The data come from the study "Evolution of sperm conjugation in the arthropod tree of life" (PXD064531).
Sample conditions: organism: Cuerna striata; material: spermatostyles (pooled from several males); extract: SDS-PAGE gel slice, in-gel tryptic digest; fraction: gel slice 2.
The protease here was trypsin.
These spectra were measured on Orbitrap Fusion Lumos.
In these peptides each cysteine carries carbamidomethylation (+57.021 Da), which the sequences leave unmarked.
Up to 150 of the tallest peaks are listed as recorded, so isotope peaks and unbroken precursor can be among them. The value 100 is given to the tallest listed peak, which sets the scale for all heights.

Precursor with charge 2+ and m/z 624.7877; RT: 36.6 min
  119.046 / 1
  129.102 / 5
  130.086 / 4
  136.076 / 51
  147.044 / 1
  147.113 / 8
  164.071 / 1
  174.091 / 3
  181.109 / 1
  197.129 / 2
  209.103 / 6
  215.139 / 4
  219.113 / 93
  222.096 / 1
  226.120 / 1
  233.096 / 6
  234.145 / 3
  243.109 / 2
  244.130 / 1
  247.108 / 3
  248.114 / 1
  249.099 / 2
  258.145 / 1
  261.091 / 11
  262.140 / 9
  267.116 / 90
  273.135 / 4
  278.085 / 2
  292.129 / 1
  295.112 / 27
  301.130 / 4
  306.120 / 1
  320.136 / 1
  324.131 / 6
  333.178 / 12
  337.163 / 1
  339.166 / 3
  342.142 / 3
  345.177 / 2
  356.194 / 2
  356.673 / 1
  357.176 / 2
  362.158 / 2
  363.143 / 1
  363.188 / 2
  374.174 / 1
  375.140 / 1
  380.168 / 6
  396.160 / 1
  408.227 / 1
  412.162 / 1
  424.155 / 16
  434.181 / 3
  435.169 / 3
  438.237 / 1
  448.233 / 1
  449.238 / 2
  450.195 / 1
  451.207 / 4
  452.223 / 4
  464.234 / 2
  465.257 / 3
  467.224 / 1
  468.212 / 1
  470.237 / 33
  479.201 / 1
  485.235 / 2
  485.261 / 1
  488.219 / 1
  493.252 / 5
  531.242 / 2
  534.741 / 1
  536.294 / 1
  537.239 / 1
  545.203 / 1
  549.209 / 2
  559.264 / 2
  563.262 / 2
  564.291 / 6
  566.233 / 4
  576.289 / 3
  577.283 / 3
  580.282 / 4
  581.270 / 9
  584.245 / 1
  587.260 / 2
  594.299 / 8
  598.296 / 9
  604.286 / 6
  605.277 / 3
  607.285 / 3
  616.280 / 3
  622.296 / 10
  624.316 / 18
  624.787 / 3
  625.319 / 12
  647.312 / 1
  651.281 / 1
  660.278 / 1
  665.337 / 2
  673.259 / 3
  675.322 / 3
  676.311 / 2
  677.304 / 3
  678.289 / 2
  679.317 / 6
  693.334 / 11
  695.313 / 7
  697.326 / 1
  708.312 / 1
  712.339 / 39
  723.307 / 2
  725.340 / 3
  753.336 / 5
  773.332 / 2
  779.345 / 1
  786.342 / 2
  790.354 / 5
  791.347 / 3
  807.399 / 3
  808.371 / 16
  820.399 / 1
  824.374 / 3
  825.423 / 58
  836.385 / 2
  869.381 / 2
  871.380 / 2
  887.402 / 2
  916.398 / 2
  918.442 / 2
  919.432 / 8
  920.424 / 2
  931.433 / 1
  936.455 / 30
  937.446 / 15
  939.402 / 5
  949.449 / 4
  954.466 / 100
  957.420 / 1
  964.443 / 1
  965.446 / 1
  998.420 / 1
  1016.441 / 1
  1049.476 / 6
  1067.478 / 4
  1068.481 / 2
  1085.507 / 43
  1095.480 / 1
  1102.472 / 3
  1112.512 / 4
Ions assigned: 954.466 is y8 | 267.116 is a2 | 825.423 is y7 | 136.076 is imm(Y) | 1085.507 is y9 | 712.339 is y6 | 470.237 is y4 | 936.455 is y8-H2O | 295.112 is b2 | 424.155 is b3 | 937.446 is y8-NH3 | 333.178 is y3 | 261.091 is int ME | 262.140 is y2 | 581.270 is y5-NH3 | 598.296 is y5 | 147.113 is y1 | 695.313 is y6-NH3 | 209.103 is int HA | 233.096 is int ME-CO | 324.131 is int HAD | 380.168 is int NQH | 129.102 is y1-H2O | 493.252 is int LNQH | 452.223 is y4-H2O | 580.282 is y5-H2O | 130.086 is y1-NH3 | 451.207 is int NQHA | 616.280 is prec-NH3++ | 1102.472 is b9 | 339.166 is int ELN-H2O | 624.787 is prec++ | 356.194 is int LNQ | 243.109 is int NQ | 916.398 is b7 | 485.235 is int ELNQ | 357.176 is int ELN | 779.345 is b6 | 537.239 is b4 | 356.673 is y6++ | 396.160 is a3 | 488.219 is int MELN | 374.174 is int MEL | 534.741 is y9-NH3++ | 337.163 is int QHA | 181.109 is int HA-CO | 244.130 is y2-H2O | 651.281 is b5 | 450.195 is b7-NH3++
Matches:
  YMELNQHADK (confidence 0.99)
Molecular formula: C53H81N15O18S | Precursor mass error: +0.3 ppm | Share of listed intensity explained: 63% | Bonds covered: 9 of 9 | Source protein: isocitrate dehydrogenase (NAD(+)) (g.35374, A0A1B6GXP0) | Neutral mass: 1247.561 Da | Residues whose order the peaks leave open: none
Probably mixed in: HYEDQLTESK [z=2] - 234.145 is y2 | 301.130 is b2 | 363.188 is y3 | 464.234 is y4 | 545.203 is b4 | 673.259 is b5 | 786.342 is b6 | 949.449 is y8 | 1016.441 is b8 | 1112.512 is y9